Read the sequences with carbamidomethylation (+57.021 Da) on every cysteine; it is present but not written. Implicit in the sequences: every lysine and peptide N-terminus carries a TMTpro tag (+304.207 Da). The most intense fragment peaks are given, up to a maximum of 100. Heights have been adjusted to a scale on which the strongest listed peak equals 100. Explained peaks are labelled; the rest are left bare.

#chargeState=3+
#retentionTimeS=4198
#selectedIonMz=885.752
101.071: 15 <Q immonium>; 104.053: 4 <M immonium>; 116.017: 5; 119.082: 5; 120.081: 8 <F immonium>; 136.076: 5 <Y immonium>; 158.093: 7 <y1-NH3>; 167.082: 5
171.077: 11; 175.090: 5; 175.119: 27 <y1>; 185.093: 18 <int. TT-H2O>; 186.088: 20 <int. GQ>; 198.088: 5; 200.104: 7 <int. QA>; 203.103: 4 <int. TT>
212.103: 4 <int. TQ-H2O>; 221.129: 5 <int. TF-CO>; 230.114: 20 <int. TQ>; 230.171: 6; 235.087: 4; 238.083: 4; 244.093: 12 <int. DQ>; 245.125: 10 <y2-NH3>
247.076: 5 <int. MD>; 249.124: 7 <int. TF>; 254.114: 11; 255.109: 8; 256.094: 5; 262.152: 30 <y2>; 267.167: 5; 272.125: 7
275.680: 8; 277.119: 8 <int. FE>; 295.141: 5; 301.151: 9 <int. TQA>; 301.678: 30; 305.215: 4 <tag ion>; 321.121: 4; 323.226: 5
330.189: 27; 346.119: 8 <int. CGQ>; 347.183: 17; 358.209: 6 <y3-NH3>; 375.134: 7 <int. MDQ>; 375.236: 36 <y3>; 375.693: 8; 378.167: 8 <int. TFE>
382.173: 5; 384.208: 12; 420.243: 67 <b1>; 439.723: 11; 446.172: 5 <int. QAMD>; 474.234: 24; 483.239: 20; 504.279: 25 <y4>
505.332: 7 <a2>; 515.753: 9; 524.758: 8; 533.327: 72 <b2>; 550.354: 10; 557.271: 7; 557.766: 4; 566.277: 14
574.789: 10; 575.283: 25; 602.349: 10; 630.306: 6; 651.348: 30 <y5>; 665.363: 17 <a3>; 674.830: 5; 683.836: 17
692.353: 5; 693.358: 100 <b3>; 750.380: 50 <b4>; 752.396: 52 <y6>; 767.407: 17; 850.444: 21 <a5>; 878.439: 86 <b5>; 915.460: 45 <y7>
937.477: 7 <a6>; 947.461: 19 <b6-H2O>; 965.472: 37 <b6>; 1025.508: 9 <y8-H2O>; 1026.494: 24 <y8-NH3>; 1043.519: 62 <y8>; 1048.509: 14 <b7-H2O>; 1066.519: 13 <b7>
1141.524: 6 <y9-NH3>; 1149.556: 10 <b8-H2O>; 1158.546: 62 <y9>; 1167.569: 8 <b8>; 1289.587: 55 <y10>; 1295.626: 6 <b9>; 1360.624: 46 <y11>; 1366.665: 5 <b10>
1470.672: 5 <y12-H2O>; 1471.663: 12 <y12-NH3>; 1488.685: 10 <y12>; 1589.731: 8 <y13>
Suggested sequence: DLCGQSTTQAMDQYTFELSR
Chance of being right: 99%
Competing matches: none
Modified residues: only the fixed ones
Elemental formula: C105[13C]7H176N28[15N]2O40S2
Intensity explained: 76%
Bond coverage: 19 of 19
Measured neutral mass: 2654.234 Da
Residues the ladder does not order: none

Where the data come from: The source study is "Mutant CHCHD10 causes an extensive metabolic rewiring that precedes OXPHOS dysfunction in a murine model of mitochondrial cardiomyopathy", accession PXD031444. The specimen is from Mus musculus. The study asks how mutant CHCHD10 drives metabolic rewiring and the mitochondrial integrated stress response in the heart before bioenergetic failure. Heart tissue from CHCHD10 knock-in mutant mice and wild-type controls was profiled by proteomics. Sample details: material: heart. The digestion used trypsin. Spectra were recorded on Orbitrap Fusion Lumos using HCD fragmentation.